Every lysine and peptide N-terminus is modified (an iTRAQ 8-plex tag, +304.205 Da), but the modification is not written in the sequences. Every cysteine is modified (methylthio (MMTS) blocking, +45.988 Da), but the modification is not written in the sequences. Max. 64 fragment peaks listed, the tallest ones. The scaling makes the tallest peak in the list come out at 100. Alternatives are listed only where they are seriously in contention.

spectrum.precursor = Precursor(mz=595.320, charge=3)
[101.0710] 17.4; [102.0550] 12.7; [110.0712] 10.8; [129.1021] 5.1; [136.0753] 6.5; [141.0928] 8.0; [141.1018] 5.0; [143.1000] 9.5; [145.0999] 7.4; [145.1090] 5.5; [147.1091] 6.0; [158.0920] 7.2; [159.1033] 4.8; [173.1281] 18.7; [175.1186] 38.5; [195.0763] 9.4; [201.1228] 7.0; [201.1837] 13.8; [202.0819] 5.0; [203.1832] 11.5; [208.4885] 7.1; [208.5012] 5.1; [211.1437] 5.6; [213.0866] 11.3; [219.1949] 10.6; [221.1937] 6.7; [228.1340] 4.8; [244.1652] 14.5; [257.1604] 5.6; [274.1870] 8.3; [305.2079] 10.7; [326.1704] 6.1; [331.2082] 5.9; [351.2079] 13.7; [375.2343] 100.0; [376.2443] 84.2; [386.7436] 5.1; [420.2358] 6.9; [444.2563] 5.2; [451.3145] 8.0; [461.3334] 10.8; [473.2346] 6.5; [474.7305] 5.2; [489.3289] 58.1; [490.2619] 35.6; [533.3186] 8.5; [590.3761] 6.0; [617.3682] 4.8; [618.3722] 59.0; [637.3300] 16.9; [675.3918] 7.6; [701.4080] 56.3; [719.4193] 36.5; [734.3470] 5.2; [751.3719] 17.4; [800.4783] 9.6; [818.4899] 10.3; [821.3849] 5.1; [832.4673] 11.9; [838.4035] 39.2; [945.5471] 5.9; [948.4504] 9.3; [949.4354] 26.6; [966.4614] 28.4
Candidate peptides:
1. AIETVQSNFN(+0.98)TVR (confidence 99%)
Monoisotopic mass: 1782.9419 Da; Intensity explained: 66%; Backbone bonds with an ion: 11 of 12; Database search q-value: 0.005
Identified fragments:
mz,ion
375.2343,y3
618.3722,b3
489.3289,b2
701.4080,b4-H2O
838.4035,y7
175.1186,y1
719.4193,b4
490.2619,y4
966.4614,y8
949.4354,y8-NH3
173.1281,int TV-CO
101.0710,immonium Q
751.3719,y6
637.3300,y5
102.0550,immonium E
461.3334,a2
818.4899,b5
800.4783,b5-H2O
948.4504,y8-H2O
274.1870,y2
158.0920,y1-NH3
201.1228,int TV
473.2346,y4-NH3
590.3761,a3
257.1604,y2-NH3
474.7305,y8-H2O++
734.3470,y6-NH3
821.3849,y7-NH3
202.0819,int SN
228.1340,int VQ

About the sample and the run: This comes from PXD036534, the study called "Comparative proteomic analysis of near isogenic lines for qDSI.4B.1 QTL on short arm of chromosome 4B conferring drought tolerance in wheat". The sample derives from Triticum aestivum. Sample details: strain: near-isogenic line pair qDSI.4B.1-8; material: flag leaf; time: 7 days after anthesis; fraction: 8. Protease used: trypsin. The spectra were recorded on Q Exactive HF.